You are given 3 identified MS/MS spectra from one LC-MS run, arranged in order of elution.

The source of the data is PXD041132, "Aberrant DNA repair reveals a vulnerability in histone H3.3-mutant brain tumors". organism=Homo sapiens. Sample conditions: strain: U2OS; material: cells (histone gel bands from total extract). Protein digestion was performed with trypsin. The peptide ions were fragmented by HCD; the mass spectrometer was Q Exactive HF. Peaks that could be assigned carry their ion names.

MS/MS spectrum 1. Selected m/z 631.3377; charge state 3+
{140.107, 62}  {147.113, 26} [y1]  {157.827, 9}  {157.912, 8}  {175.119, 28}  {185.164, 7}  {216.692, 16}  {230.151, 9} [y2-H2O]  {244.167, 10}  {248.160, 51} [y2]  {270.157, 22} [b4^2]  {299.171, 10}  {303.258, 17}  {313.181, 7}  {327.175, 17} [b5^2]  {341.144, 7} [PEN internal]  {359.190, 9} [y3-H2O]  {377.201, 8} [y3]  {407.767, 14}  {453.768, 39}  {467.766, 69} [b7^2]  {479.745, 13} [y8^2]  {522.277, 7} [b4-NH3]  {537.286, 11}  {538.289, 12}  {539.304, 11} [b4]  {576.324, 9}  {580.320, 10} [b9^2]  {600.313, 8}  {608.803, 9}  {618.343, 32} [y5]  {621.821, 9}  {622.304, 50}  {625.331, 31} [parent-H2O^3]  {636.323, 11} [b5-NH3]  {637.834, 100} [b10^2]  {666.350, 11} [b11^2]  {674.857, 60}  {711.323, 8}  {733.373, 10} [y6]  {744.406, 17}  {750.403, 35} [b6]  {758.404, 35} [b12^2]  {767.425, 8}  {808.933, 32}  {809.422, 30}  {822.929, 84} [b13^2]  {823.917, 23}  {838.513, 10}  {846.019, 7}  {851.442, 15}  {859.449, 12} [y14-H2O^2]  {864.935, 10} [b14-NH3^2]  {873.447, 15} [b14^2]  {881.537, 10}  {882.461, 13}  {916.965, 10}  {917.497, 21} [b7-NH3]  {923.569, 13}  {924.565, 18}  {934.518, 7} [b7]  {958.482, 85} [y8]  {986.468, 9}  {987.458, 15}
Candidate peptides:
#1 RRPENPK[+56.0262]PQDGK[+56.0262]ETK, probability 90%
Monoisotopic mass: 1890.9912 Da | Protein: Y-box-binding protein 1 (YBX1, P67809) | Organism: Homo sapiens | Order taken from the database: R1-E4, P8-Q9

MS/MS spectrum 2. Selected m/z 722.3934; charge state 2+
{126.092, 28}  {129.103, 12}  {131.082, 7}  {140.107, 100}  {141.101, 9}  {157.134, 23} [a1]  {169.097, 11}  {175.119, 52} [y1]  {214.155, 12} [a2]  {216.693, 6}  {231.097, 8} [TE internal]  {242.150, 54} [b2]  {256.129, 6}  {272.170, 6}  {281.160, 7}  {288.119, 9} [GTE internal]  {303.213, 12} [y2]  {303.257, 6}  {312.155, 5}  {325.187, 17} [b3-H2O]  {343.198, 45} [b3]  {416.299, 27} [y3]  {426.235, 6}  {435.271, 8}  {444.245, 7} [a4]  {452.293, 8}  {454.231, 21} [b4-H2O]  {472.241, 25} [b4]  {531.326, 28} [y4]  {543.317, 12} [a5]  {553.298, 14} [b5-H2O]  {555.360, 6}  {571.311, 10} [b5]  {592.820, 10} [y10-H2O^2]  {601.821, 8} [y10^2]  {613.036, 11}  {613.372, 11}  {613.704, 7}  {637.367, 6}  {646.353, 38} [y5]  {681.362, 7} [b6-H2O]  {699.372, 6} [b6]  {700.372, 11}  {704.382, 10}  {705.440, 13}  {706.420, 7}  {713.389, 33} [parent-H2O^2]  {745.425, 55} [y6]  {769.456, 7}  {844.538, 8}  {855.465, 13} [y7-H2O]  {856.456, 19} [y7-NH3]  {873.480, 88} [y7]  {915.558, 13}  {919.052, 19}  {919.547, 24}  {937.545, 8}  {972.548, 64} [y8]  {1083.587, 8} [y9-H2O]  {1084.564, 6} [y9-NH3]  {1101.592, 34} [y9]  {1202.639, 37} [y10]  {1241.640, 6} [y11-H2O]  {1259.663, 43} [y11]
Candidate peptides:
#1 K[+56.0262]GTEVQVDDIKR, probability 90%
Monoisotopic mass: 1442.7729 Da | Protein: RuvB-like 2 (RUVBL2, Q9Y230) | Organism: Homo sapiens | Order taken from the database: none

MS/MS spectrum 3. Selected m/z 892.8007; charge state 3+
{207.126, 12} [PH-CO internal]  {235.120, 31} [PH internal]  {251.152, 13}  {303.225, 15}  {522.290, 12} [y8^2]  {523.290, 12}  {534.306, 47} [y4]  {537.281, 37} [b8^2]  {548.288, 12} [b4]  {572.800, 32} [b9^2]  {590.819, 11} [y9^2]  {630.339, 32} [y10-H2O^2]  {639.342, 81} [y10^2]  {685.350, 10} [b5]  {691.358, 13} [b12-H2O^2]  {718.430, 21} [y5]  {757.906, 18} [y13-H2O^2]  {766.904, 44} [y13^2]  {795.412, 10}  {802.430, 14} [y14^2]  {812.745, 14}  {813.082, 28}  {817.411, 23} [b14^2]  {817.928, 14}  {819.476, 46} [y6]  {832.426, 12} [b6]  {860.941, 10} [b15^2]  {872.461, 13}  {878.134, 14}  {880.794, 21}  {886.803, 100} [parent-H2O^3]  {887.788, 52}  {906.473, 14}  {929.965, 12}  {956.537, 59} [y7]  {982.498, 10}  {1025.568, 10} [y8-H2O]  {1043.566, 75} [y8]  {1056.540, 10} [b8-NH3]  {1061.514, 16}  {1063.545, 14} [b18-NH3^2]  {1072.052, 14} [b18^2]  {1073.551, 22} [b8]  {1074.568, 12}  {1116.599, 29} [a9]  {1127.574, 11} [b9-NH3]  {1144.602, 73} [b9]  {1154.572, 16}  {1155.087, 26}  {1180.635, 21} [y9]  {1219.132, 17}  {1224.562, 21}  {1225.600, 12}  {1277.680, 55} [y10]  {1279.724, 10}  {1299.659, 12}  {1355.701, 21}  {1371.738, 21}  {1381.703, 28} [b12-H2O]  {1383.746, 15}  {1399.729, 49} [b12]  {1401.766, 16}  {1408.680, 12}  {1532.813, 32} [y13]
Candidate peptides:
#1 EVYRHFGK[+56.0262]APGTPHSHTK[+56.0262]PYVR, probability 90%
Monoisotopic mass: 2675.3721 Da | Protein: Large ribosomal subunit protein eL18 (RPL18, Q07020) | Organism: Homo sapiens | Order taken from the database: E1-R4, G7-K8, P10-T12, P19-R22